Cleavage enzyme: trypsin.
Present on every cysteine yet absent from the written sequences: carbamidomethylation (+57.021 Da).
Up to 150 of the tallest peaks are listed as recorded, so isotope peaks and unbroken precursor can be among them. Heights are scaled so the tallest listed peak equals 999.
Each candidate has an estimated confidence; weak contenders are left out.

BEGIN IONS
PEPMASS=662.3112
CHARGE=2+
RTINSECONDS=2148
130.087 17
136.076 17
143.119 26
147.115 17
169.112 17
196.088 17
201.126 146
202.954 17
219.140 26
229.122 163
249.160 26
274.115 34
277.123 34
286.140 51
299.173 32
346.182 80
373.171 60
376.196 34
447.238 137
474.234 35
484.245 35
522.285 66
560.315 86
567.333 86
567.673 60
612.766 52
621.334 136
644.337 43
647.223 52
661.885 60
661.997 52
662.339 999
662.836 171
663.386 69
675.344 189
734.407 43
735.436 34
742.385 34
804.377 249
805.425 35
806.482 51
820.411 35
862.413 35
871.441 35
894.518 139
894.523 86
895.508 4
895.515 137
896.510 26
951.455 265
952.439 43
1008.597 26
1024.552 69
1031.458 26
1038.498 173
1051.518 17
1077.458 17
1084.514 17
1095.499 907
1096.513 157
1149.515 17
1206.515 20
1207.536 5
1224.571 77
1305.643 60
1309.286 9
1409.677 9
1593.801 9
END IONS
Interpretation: VEGSFEDLTGNR (99%)
Molecular formula: C55H86N16O22 | Theoretical neutral mass: 1322.6103 Da | Error: -1.8 ppm | Explained intensity: 45% | Bonds covered: 10 of 11 | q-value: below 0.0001 | Order not fixed by the main ion series: G10-N11
Peaks accounted for:
ion	m/z
y10	1095.499
y8	951.455
y7	804.377
y6	675.344
y9	1038.498
b2	229.122
a2	201.126
y4	447.238
y5	560.315
y3	346.182
y11	1224.571
b4	373.171
y11(2+)	612.766
b3	286.140
y11-H2O	1206.515
b11	1149.515
y11-NH3	1207.536